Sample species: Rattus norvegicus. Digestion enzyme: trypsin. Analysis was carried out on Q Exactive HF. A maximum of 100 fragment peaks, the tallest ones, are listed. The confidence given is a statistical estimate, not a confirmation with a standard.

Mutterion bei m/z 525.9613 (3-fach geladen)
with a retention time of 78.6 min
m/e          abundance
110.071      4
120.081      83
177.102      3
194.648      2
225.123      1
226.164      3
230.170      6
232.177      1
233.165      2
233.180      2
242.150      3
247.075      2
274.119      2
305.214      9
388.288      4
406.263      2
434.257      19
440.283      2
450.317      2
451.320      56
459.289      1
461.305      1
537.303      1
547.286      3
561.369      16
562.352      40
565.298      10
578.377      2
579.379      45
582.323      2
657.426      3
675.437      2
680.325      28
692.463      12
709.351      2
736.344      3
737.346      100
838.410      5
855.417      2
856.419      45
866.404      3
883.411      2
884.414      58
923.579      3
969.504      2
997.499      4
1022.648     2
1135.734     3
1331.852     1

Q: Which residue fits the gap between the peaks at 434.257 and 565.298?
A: The gap is 131.041, which matches methionine (M), residue mass 131.040.

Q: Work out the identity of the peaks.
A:
120.081 immonium F
226.164 y1++
242.150 internal LQ
247.075 internal MD
305.214 cleaved tag
406.263 a1
434.257 b1
451.320 y1
537.303 a2
547.286 b2-H2O
561.369 y2-H2O
562.352 y2-NH3
565.298 b2
579.379 y2
675.437 y3-NH3
680.325 b3
692.463 y3
709.351 a4
737.346 b4
856.419 a5
866.404 b5-H2O
884.414 b5
969.504 a6
997.499 b6

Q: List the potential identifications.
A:
1. [+304.2071]-EMDGFLQK[+304.2071] - 99%

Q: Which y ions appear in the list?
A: y1, y2 and y3.

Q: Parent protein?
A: Phosphomannomutase (Pmm2, B5DF46), residues 23 to 30.